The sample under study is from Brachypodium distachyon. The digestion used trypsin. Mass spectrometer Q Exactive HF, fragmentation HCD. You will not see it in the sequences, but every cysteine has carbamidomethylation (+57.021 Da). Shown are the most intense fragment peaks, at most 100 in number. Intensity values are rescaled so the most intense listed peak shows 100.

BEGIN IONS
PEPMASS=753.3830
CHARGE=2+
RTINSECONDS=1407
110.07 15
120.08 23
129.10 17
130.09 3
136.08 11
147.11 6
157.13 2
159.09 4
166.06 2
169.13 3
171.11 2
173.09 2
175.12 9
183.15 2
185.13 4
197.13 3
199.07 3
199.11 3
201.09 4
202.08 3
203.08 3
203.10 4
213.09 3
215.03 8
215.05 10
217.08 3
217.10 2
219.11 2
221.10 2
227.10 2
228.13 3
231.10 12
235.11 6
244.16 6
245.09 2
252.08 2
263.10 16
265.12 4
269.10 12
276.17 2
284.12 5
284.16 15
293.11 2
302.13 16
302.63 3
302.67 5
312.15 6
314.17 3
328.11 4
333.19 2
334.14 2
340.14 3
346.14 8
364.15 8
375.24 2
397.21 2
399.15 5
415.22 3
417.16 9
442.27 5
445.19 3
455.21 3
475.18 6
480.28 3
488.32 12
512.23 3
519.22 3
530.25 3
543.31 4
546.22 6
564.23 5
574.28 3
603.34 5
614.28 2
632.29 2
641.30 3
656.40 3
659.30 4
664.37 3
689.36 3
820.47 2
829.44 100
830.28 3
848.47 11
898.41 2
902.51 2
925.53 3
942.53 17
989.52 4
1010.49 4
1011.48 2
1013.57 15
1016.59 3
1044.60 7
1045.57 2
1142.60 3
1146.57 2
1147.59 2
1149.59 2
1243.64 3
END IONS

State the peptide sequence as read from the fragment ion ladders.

The precursor has m/z 753.3830 and charge 2+, which gives a neutral mass of 1504.751 Da.

Reading the y ions from the C-terminus, with water plus a proton (19.018) as the start:
y1 175.12: +156.10 = R
y2 276.17: +101.05 = T
y3 375.24: +99.07 = V
y4 488.32: +113.08 = L/I
y5 603.34: +115.02 = D
y7 829.44: +226.10 = a gap (could be E + P, in either order)
y8 942.53: +113.09 = L/I
y9 1013.57: +71.04 = A
y10 1142.60: +129.03 = E
y11 1243.64: +101.04 = T
From the final y ion to the full peptide (MH+): 262.12 = a gap (could be V + Y, in either order)

b-ion series, N-terminus onward, starting at 1.007 (a proton):
b2 263.10: +262.09 = a gap (could be D + F, or M + M, in either order)
b3 364.15: +101.05 = T
b5 564.23: +200.08 = a gap (could be A + E, in either order)

Sequence with mass gaps: (262.09 Da)TEAL(226.10 Da)DLVTR. L stands for leucine or isoleucine, which have the same mass.

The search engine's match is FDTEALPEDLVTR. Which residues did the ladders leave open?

Gap 262.09 -> FD (262.095)
Gap 226.10 -> PE (226.095)
Calculated mass 1504.741 Da; observed 1504.751 Da.

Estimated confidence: confident
Matched peaks: y1 (175.12); y2 (276.17); y3 (375.24); y4 (488.32); y5 (603.34); y7 (829.44); y7^2+ (415.22); y8 (942.53); y9 (1013.57); y10 (1142.60); y11 (1243.64); b2 (263.10); b3 (364.15); b5 (564.23); b2-H2O (245.09); b3-H2O (346.14); b4-H2O (475.18); b5-H2O (546.22); b6-H2O (659.30); a2 (235.11); internal AL-CO (157.13); internal EA-CO (173.09); internal AL (185.13); internal DT-H2O (199.07); internal PE-CO (199.11); internal EA (201.09); internal TE-CO (203.10); internal TE-H2O (213.09); internal DT (217.08); internal PE (227.10); internal TE (231.10); internal TEA-H2O (284.12); internal TEA (302.13); internal EAL (314.17); internal DTEA (417.16); internal LPED (455.21); immonium F (120.08)